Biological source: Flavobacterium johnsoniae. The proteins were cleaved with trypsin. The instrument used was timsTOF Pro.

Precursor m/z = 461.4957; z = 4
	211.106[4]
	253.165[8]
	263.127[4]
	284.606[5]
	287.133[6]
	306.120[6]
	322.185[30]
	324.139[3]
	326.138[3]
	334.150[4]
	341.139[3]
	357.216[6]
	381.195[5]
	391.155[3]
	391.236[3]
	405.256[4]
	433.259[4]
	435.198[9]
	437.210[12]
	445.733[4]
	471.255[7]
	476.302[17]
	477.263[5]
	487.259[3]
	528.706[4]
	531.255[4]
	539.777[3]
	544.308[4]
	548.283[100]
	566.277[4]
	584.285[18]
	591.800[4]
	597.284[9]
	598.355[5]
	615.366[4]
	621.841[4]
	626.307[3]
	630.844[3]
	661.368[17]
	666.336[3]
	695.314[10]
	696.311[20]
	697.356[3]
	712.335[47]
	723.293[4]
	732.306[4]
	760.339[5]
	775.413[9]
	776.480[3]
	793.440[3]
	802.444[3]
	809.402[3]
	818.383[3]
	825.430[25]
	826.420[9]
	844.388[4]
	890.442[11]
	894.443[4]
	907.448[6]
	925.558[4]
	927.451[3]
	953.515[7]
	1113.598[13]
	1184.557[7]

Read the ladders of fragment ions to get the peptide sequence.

Precursor neutral mass is 1841.954 Da (m/z 461.4957, charge state 4+).

Series: y; read from: C-terminus; start: water plus a proton (19.018):
y2 322.185: +303.167 = possibly F + R (order not shown)
y3 437.210: +115.025 = D
y4 584.285: +147.075 = F
y5 712.335: +128.050 = Q
y6 825.430: +113.095 = L/I
y7 953.515: +128.085 = K
Going from the last y ion to the whole peptide (MH+): 889.45 = a gap that this step does not resolve

b ladder, starting at 1.007 for a proton, read from the N-terminus:
b ion 433.259: +432.252 = a gap that this step does not resolve
b ion 548.283: +115.024 = D
b ion 661.368: +113.085 = L/I
b ion 775.413: +114.045 = N
b ion 890.442: +115.029 = D

So far the sequence reads <432.252>DLNDKLQFD<303.167>, with masses in place of the unread parts. Mass does not tell L from I, so L stands for either.

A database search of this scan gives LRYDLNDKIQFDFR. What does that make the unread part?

- LRY: calculated 432.249, observed 432.252
- FR: calculated 303.170, observed 303.167
Its calculated mass is 1841.942 Da, and the precursor gives 1841.954.

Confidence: 0.99
Fragment ions: [(322.19, "y2"), (437.21, "y3"), (584.29, "y4"), (712.34, "y5"), (825.43, "y6"), (953.52, "y7"), (477.26, "y7++"), (591.80, "y9++"), (433.26, "b3"), (548.28, "b4"), (661.37, "b5"), (775.41, "b6"), (890.44, "b7"), (566.28, "y4-H2O"), (695.31, "y5-NH3"), (253.17, "b2-NH3"), (531.26, "b4-NH3"), (1113.60, "b9-H2O"), (826.42, "b13-NH3++"), (405.26, "a3"), (357.22, "int. DKI"), (435.20, "int. RYD"), (471.26, "int. LNDK")]